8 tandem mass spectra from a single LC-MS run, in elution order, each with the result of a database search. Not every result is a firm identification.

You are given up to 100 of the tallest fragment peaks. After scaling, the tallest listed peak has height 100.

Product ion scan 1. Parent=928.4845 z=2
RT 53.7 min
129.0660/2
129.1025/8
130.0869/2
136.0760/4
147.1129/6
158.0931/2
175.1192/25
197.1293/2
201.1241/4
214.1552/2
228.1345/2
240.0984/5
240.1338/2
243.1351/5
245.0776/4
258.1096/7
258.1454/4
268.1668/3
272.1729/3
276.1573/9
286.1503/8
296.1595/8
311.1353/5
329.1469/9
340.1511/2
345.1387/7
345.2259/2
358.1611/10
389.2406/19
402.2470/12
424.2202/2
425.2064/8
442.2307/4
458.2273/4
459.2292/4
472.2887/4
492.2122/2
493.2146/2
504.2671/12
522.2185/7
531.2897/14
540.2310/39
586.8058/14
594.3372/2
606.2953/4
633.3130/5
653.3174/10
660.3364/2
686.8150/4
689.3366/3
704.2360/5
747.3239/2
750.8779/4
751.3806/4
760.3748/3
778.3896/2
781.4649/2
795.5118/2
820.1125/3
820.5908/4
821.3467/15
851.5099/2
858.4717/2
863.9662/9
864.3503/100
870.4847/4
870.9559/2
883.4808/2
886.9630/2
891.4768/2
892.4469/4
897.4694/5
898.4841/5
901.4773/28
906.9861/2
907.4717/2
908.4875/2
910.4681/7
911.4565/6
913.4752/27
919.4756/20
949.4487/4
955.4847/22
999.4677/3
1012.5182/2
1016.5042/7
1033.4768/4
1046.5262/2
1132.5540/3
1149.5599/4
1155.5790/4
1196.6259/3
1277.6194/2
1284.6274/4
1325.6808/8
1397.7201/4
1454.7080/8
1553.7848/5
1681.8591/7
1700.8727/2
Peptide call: (ac)-SQALLERDGLAEEVQR
Certainty: 0.80
Matched peaks: 158.0931: y1-NH3+ | 175.1192: y1+ | 240.0984: b2-H2O+ | 258.1096: b2+ | 286.1503: y2-NH3+ | 311.1353: b3-H2O+ | 329.1469: b3+ | 340.1511: int. EEV-H2O | 358.1611: int. EEV | 402.2470: y3+ | 424.2202: b4-H2O+ | 425.2064: b4-NH3+ | 442.2307: b4+ | 531.2897: y4+ | 586.8058: y10++ | 660.3364: y5+ | 863.9662: y15++ | 901.4773: y8+ | 919.4756: precursor-H2O++ | 955.4847: b8+ | 999.4677: y9-NH3+ | 1012.5182: b9+ | 1016.5042: y9+ | 1155.5790: y10-NH3+ | 1196.6259: b11+ | 1284.6274: y11-NH3+ | 1325.6808: b12+ | 1397.7201: y12-NH3+ | 1454.7080: b13+ | 1553.7848: b14+ | 1681.8591: b15+

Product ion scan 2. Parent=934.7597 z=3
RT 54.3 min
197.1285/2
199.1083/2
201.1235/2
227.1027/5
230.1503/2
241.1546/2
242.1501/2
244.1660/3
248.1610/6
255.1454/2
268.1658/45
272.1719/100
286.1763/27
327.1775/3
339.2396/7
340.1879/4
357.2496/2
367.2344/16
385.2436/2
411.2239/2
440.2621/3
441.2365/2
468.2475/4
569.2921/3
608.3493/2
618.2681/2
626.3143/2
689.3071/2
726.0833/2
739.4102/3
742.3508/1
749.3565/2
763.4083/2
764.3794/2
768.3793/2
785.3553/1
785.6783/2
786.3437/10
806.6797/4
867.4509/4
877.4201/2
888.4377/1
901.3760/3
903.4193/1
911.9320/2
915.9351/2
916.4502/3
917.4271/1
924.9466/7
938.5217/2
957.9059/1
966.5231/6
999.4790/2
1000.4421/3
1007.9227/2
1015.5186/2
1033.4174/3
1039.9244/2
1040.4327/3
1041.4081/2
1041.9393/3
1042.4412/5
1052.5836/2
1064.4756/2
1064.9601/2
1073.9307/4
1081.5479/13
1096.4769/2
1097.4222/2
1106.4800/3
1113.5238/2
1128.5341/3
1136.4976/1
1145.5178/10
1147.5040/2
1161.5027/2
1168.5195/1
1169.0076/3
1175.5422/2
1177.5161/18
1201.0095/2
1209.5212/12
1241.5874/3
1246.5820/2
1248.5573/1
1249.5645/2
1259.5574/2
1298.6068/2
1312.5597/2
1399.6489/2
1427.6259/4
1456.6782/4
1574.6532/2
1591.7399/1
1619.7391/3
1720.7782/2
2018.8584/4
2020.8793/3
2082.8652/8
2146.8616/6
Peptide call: ALTVPELTQQM(ox)FDSKNMM(diox)AAC(cam)DPR
Certainty: 0.20
Runners-up: ALTVPELTQQM(ox)FDSKNM(diox)MAAC(cam)DPR (0.20)
Localization is not certain.
Matched peaks, assuming the first: 197.1285: int. VP | 199.1083: int. PE-CO | 201.1235: int. TV | 227.1027: int. PE | 255.1454: y2-NH3+ | 268.1658: b3-H2O+ | 272.1719: y2+ | 286.1763: b3+ | 340.1879: int. PEL | 357.2496: a4+ | 367.2344: b4-H2O+ | 385.2436: b4+ | 441.2365: int. PELT | 569.2921: int. PELTQ | 618.2681: y5+ | 689.3071: y6+ | 1007.9227: y17-CH4SO++ | 1039.9244: y17++ | 1040.4327: y17++ M+1 | 1064.4756: y18-CH4SO++ | 1096.4769: y18++ | 1097.4222: y9+ | 1128.5341: b20++ | 1177.5161: y20-CH4SO++ | 1201.0095: y20-NH3++ | 1209.5212: y20++ | 1312.5597: y11+ | 1574.6532: y13+

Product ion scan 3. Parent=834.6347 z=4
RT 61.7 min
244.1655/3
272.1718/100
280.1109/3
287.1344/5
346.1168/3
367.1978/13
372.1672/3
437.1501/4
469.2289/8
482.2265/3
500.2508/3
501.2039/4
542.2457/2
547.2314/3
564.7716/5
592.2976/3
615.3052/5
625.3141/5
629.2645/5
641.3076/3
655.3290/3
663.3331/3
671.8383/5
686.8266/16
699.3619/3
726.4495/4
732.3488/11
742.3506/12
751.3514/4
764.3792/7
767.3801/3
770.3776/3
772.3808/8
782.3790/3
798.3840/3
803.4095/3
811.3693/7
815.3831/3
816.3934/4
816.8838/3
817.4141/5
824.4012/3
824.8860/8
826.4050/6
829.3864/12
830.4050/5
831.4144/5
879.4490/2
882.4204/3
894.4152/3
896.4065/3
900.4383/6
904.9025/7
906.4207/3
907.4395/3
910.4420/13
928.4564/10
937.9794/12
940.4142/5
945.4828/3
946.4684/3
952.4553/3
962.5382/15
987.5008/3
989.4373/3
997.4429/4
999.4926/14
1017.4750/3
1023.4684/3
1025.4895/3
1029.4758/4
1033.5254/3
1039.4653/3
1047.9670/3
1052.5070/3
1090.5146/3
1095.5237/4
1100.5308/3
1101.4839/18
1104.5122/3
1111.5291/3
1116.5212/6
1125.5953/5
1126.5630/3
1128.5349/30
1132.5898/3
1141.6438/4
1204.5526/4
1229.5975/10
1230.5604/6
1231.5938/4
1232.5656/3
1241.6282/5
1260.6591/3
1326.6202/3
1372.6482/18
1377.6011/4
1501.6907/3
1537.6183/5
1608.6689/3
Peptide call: AYHEQLSVAEITNAC(cam)FEPANQMVK(cam)C(cam)DPR
Certainty: 0.90
Precursor error: -2.2 ppm | Bonds covered: 22 of 27 | Stretches of unproven order: Y2-H3, P18-A19, Q21-M22, C25-D26, P27-R28
Matched peaks: 272.1718: y2+ | 287.1344: int. TNA | 346.1168: int. NAC(cam) | 372.1672: b3+ | 437.1501: int. C(cam)FE | 500.2508: b9++ | 501.2039: b4+ | 547.2314: y4+ | 564.7716: b10++ | 629.2645: b5+ | 641.3076: int. PANQMV | 663.3331: b12-NH3++ | 671.8383: b12++ | 686.8266: y11++ | 732.3488: y5+ | 742.3506: b6+ | 751.3514: y12++ | 764.3792: b14++ | 811.3693: b7-H2O+ | 816.8838: y27++++ | 824.8860: y13++ | 829.3864: b7+ | 831.4144: y6+ | 904.9025: y14++ | 910.4420: b8-H2O+ | 928.4564: b8+ | 940.4142: y15++ | 997.4429: y16++ | 999.4926: b9+ | 1047.9670: y17++ | 1090.5146: y8+ | 1104.5122: y18++ | 1128.5349: b10+ | 1204.5526: y9+ | 1241.6282: b11+ | 1372.6482: y11+ | 1501.6907: y12+

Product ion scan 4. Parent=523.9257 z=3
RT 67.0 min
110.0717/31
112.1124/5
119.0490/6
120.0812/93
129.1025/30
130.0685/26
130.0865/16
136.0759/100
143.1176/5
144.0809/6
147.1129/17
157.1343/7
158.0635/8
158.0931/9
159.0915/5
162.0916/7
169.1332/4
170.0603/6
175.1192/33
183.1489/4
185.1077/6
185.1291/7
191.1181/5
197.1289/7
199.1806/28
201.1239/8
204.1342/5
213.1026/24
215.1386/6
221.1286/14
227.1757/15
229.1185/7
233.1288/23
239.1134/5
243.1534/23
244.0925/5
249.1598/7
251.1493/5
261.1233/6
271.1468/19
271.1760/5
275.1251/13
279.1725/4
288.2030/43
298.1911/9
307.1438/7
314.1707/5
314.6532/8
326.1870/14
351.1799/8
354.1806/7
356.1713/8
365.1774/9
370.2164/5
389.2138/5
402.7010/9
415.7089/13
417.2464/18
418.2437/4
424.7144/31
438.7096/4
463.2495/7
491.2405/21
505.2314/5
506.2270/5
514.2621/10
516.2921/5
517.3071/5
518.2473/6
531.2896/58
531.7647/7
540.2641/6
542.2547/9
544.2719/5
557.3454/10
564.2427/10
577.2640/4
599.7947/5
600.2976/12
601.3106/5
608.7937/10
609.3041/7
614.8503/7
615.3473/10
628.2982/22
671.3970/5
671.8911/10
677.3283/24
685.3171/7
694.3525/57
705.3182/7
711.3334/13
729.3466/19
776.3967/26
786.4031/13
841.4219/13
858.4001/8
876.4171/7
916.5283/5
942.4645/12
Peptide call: (fo)-IWYHTFYNELR
Certainty: 0.85
Precursor error: +8.9 ppm | Bonds covered: 8 of 10 | Stretches of unproven order: I1-Y3
Matched peaks: 110.0717: immonium H | 120.0812: immonium F | 136.0759: immonium Y | 158.0931: y1-NH3+ | 159.0915: immonium W | 175.1192: y1+ | 239.1134: int. HT | 244.0925: int. NE | 271.1760: y2-NH3+ | 288.2030: y2+ | 314.6532: b4++ | 356.1713: b5-H2O++ | 365.1774: b5++ | 417.2464: y3+ | 438.7096: b6++ | 514.2621: y4-NH3+ | 518.2473: precursor-NH3+++ | 531.2896: y4+ | 540.2641: y8++ | 577.2640: b8++ | 600.2976: a4+ | 628.2982: b4+ | 677.3283: y5-NH3+ | 694.3525: y5+ | 711.3334: b5-H2O+ | 729.3466: b5+ | 841.4219: y6+ | 858.4001: b6-H2O+ | 876.4171: b6+ | 942.4645: y7+

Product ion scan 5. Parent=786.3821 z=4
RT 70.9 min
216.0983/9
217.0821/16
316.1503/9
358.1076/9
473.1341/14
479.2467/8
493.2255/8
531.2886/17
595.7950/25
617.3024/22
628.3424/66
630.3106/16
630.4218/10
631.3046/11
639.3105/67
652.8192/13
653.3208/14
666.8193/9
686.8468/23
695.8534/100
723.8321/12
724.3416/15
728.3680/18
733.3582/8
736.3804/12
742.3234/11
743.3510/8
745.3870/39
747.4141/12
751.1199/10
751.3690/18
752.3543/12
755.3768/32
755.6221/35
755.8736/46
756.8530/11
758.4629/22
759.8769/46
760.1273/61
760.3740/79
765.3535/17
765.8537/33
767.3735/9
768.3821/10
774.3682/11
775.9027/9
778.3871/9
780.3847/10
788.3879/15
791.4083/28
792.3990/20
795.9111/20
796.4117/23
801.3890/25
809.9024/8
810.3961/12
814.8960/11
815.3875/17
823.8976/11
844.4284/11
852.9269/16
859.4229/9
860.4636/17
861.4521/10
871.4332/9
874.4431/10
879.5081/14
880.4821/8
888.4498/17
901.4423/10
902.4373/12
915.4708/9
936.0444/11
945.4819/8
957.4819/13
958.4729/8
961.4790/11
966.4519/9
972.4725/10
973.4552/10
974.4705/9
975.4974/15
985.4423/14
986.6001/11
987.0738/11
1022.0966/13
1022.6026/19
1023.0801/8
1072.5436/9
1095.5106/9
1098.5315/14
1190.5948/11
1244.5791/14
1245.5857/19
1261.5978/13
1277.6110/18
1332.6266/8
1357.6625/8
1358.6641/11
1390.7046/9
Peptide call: C(pyrocam)DVDIRKDLYANTVLSGGTTMYPDIADR
Certainty: 0.40
Matched peaks: 358.1076: b3+ | 473.1341: b4+ | 493.2255: b8++ | 631.3046: b10++ | 666.8193: b11++ | 723.8321: b12++ | 742.3234: b6+ | 765.3535: b21+++ | 765.8537: b13-NH3++ | 774.3682: b13++ | 814.8960: b14-H2O++ | 815.3875: b14-NH3++ | 823.8976: b14++ | 871.4332: b15-H2O++ | 972.4725: b18-NH3++ | 985.4423: b8+ | 1098.5315: b9+ | 1244.5791: b10-NH3+ | 1245.5857: b10-NH3+ M+1 | 1261.5978: b10+ | 1277.6110: b23++ | 1332.6266: b11+

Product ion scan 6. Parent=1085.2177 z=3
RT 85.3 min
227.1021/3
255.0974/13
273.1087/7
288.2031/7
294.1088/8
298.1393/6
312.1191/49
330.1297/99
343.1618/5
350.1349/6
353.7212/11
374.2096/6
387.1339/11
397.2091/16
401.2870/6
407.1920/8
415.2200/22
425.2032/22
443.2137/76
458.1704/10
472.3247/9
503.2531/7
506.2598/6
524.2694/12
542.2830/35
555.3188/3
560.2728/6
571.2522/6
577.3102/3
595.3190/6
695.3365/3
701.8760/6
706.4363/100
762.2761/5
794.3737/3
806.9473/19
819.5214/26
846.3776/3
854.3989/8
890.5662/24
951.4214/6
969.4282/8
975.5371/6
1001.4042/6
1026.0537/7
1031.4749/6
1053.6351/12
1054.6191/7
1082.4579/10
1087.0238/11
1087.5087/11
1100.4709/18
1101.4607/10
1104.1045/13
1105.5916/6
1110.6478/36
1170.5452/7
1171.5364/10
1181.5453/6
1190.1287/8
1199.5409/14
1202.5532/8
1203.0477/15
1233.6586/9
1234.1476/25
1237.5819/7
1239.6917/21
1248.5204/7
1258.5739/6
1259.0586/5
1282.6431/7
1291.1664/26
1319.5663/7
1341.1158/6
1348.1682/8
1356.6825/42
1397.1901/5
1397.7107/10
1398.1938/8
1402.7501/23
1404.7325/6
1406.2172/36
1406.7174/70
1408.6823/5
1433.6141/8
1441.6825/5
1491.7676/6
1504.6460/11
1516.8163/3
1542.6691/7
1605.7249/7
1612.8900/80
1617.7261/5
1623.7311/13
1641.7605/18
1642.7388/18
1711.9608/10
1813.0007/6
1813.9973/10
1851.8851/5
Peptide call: (ac)-TTGIVM(ox)DSGDGVTHIVPIYEGYALPHAILR
Certainty: 0.30
Matched peaks: 227.1021: b2-H2O+ | 288.2031: y2+ | 350.1349: int. YEG | 353.7212: y6++ | 374.2096: int. PIY | 397.2091: b4-H2O+ | 401.2870: y3+ | 415.2200: b4+ | 472.3247: y4+ | 503.2531: int. PIYE | 560.2728: int. PIYEG | 701.8760: y12++ | 706.4363: y6+ | 806.9473: y14++ | 819.5214: y7+ | 890.5662: y8+ | 1053.6351: y9+ | 1110.6478: y10+ | 1239.6917: y11+ | 1402.7501: y12+ | 1612.8900: y14+ | 1641.7605: b16+ | 1711.9608: y15+

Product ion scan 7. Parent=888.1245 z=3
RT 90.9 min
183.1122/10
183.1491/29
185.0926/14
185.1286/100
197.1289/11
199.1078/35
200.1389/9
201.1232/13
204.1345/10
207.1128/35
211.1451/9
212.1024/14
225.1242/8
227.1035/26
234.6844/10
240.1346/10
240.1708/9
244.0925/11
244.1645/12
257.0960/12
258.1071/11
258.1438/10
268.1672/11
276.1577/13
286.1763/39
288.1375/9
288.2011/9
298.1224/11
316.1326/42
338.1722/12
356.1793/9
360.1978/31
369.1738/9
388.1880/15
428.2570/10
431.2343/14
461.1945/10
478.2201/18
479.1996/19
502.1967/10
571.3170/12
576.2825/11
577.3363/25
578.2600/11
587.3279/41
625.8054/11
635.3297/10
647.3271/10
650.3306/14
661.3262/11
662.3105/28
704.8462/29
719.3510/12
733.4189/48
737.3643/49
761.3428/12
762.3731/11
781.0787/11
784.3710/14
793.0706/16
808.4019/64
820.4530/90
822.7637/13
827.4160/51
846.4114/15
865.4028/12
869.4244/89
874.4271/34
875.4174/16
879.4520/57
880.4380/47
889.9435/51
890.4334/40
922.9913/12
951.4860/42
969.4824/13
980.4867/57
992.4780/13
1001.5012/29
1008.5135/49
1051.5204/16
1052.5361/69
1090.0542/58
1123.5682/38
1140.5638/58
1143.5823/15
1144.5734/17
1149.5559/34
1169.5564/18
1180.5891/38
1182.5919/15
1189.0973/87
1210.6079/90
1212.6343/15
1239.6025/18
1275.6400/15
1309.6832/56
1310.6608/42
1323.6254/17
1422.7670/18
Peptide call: LATPTYGDLNH(cam)LVSATMSGVTTSLR
Certainty: 0.70
Matched peaks: 185.1286: b2+ | 240.1346: int. VSA-H2O | 258.1438: int. VSA | 268.1672: b3-H2O+ | 286.1763: b3+ | 288.2011: y2+ | 577.3363: y5+ | 647.3271: b6+ | 733.4189: y7+ | 793.0706: y22+++ | 820.4530: y8+ | 951.4860: y9+ | 1008.5135: y19++ | 1052.5361: y10+ | 1090.0542: y20++ | 1123.5682: y11+ | 1140.5638: y21++ | 1144.5734: b22++ | 1180.5891: y22-NH3++ | 1189.0973: y22++ | 1210.6079: y12+ | 1239.6025: y23++ | 1309.6832: y13+ | 1422.7670: y14+

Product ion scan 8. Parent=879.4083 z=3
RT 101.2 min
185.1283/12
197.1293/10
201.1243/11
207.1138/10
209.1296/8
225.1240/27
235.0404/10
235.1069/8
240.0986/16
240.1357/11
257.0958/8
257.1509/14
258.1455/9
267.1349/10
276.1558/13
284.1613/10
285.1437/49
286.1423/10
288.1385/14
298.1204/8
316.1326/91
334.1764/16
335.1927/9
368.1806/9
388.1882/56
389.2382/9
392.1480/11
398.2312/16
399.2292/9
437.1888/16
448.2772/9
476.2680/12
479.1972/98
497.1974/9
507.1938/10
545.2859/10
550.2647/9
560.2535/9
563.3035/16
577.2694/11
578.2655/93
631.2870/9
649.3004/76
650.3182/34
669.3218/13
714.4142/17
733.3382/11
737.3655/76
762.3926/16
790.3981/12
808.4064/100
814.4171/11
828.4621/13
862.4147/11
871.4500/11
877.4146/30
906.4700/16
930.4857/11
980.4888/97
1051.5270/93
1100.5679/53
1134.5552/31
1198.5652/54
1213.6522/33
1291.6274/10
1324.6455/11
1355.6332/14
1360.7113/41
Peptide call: (ac)-LC(cam)YVALDFEQEM(ox)ATVASSSSLEK
Certainty: 0.90
Precursor error: -0.1 ppm | Bonds covered: 13 of 22 | Protein match: POTE ankyrin domain family member F (POTEF, A5A3E0) | Protein positions: 916-938 | Stretches of unproven order: L1-C2, F8-Q10, E11-V15, E22-K23
Matched peaks: 185.1283: int. AL | 201.1243: int. TV | 258.1455: y2-H2O+ | 276.1558: y2+ | 288.1385: a2+ | 298.1204: b2-H2O+ | 316.1326: b2+ | 334.1764: int. YVA | 389.2382: y3+ | 392.1480: int. DFE | 476.2680: y4+ | 479.1972: b3+ | 545.2859: y5-H2O+ | 560.2535: b4-H2O+ | 563.3035: y5+ | 578.2655: b4+ | 631.2870: b5-H2O+ | 649.3004: b5+ | 669.3218: y13-H2O++ | 733.3382: y14-H2O++ | 737.3655: y7+ | 762.3926: b6+ | 790.3981: y8-H2O+ | 808.4064: y8+ | 877.4146: b7+ | 1355.6332: y13+

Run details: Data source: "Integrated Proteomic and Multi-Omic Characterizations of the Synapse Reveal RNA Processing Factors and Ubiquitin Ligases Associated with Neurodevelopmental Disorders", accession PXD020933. Organisms in this study: Homo sapiens and Mus musculus. Conditions of this sample: strain: hiPSC-derived induced neurons; material: induced neurons; time: 3 weeks; extract: postsynaptic density fraction. Protein cleavage by trypsin. Instrument used: Q Exactive. Fragmentation used: HCD.